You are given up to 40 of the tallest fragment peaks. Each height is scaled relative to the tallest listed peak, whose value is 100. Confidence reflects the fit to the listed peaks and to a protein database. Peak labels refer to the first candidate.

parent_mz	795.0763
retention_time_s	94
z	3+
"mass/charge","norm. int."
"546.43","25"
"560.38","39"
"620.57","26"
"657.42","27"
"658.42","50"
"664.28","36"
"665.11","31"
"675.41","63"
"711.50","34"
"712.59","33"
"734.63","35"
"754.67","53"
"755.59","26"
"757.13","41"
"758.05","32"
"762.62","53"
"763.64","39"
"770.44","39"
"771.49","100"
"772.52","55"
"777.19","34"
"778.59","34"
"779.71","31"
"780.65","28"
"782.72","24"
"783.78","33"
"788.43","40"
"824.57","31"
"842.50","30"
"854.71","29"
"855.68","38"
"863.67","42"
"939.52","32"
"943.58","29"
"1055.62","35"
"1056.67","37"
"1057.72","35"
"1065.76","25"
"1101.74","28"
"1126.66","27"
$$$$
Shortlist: no confident match
Neutral mass: 2382.207 Da

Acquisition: Digestion: trypsin. Measurements were performed with LTQ Orbitrap Velos as the instrument. Fragments were measured at unit resolution, so match them within 0.5 m/z.